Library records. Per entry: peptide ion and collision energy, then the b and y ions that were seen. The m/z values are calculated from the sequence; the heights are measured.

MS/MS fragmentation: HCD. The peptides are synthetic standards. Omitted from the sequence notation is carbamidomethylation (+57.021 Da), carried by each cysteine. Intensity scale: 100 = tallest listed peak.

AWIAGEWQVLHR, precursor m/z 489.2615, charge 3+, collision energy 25
175.119 5 y(1)+
258.124 45 b(2)+
312.178 6 y(2)+
371.208 6 b(3)+
419.738 7 y(6)++
425.262 9 y(3)+
442.245 1 b(4)+
484.259 2 y(7)++
512.770 26 y(8)++
524.330 7 y(4)+
548.288 67 y(9)++
604.830 100 y(10)++
652.389 6 y(5)+
697.870 5 y(11)++
838.468 8 y(6)+
1024.532 6 y(8)+
1095.569 4 y(9)+

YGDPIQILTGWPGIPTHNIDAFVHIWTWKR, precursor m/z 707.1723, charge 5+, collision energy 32
175.119 27 y(1)+
221.092 10 b(2)+
336.119 18 b(3)+
433.172 4 b(4)+
445.256 3 y(6)++
489.293 4 y(3)+
513.785 25 y(7)++
546.256 17 b(5)+
590.341 11 y(4)+
608.322 12 y(14)+++
642.004 4 y(15)+++
672.372 17 y(10)++
674.355 70 y(16)+++
731.057 10 y(18)+++
763.408 100 y(19)+++
776.420 37 y(5)+
786.428 11 y(12)++
787.398 45 b(7)+
825.434 6 y(20)+++
843.449 16 y(13)++
844.441 9 y(21)+++
878.124 6 y(22)+++
889.504 20 y(6)+
900.483 12 b(8)+
911.979 9 y(14)++
962.502 7 y(15)++
1011.029 51 y(16)++
1026.563 11 y(7)+
1058.552 9 b(10)+
1144.608 21 y(19)++

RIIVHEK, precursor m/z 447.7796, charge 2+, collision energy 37
147.113 40 y(1)+
276.155 11 y(2)+
310.206 9 b(5)++
383.277 16 b(3)+
413.214 11 y(3)+
482.345 100 b(4)+
619.404 61 b(5)+

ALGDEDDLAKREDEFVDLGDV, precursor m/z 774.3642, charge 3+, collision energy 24
118.086 18 y(1)+
185.128 18 b(2)+
233.113 20 y(2)+
290.135 6 y(3)+
403.219 3 y(4)+
657.320 3 b(12)++
852.889 4 b(15)++
893.425 3 y(8)+
902.423 18 b(16)++
959.937 46 b(17)++
1016.479 27 b(18)++
1040.471 3 y(18)++
1044.990 26 b(19)++
1068.982 85 y(19)++
1102.503 100 b(20)++

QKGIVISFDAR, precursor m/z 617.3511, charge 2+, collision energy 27
175.119 5 y(1)+
246.156 82 y(2)+
257.161 5 b(2)+
314.182 8 b(3)+
361.183 4 y(3)+
427.266 7 b(4)+
508.251 6 y(4)+
526.335 3 b(5)+
553.322 15 y(10)++
595.283 57 y(5)+
639.419 3 b(6)+
708.367 70 y(6)+
726.451 1 b(7)+
807.436 82 y(7)+
920.520 12 y(8)+
977.541 100 y(9)+
988.546 8 b(9)+
1059.583 1 b(10)+
1105.636 1 y(10)+